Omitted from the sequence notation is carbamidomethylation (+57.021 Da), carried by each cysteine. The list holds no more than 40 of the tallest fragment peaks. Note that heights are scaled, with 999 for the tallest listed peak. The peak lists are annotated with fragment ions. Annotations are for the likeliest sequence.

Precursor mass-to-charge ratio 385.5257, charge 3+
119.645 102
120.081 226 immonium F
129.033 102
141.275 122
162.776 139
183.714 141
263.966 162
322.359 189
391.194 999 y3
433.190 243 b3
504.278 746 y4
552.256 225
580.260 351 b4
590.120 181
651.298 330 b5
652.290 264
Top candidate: M[+15.9949]REFALSER (confidence 0.99)
Mods: oxidation on M1; Theoretical neutral mass: 1153.5550 Da; Precursor mass error: +0.2 ppm; Intensity explained: 64%; Bond coverage: 4 of 8; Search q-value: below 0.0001; Species: Ferrimicrobium acidiphilum; Neutral mass: 1153.555 Da; Order not fixed by the main ion series: M1-E3, S7-R9

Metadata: The biological material was derived from Ferrimicrobium acidiphilum DSM 19497. Recorded for this sample: strain: DSM 19497; material: cells. Digestion enzyme: trypsin. Tandem mass spectra were obtained on Orbitrap Fusion by means of HCD fragmentation.